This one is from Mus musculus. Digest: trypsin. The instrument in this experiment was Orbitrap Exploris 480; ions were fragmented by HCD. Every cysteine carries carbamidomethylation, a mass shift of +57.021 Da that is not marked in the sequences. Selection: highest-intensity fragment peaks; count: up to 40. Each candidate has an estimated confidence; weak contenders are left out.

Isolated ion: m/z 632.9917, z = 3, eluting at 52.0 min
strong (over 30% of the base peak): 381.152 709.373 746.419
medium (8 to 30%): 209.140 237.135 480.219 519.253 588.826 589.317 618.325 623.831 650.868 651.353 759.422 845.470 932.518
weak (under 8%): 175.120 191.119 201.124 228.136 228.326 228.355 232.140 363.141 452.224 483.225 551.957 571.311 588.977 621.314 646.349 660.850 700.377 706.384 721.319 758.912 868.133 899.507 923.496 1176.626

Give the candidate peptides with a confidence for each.
DQHVPGSPFSVKVTGEGR, 0.99

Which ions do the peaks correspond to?
* 175.120 = y1
* 232.140 = y2
* 519.253 = y5
* 618.325 = y6
* 746.419 = y7
* 845.470 = y8
* 932.518 = y9
* 1176.626 = y11
* 588.826 = y11^2
* 660.850 = y13^2
* 709.373 = y14^2
* 758.912 = y15^2
* 381.152 = b3
* 480.219 = b4
* 721.319 = b7
* 483.225 = b9^2
* 623.831 = y12-NH3^2
* 700.377 = y14-H2O^2
* 363.141 = b3-H2O
* 452.224 = a4
* 201.124 = internal VT
* 209.140 = internal HV-CO
* 237.135 = internal HV

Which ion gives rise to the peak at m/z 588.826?
The ion observed at m/z 588.826 is y11^2. It represents the last 11 residues (PFSVKVTGEGR), charge 2+.